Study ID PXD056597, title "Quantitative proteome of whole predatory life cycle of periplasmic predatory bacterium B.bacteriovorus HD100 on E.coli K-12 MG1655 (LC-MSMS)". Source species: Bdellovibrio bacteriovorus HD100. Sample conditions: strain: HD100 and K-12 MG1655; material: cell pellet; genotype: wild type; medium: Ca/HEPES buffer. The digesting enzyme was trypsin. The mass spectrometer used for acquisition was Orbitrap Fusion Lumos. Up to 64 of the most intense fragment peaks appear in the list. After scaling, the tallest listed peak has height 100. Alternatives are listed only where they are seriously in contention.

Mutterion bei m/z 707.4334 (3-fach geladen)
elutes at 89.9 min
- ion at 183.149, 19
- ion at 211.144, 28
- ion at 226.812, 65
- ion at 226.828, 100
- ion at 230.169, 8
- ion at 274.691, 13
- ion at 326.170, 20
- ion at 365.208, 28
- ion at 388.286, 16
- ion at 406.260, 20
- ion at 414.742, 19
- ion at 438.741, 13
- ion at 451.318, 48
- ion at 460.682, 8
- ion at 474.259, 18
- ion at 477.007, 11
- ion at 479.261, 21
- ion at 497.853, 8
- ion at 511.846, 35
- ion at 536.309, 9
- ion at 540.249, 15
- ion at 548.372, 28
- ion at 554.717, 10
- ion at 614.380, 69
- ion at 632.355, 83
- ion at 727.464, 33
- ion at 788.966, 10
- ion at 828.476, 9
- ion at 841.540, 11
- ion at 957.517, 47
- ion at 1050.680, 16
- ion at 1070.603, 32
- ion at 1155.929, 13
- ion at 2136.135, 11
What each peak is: 326.170 -> internal EPV, 406.260 -> b1, 451.318 -> y1, 536.309 -> internal PVELP, 614.380 -> y2, 632.355 -> b3, 727.464 -> y3, 828.476 -> b5, 957.517 -> b6, 1050.680 -> y6, 1070.603 -> b7
Proposed sequence: (tmtpro)-TPEPVELPLILYK(tmtpro) [firm, 99%]
Elemental formula: C89[13C]14H168N16[15N]4O26; Theoretical neutral mass: 2119.2790 Da; Precursor mass error: -0.3 ppm; Explained intensity: 43%; Protein match: Lipoprotein (Bd1037, Q6MP30); Residues: 131-143; Protein's organism: Bdellovibrio bacteriovorus; Measured neutral mass: 2119.278 Da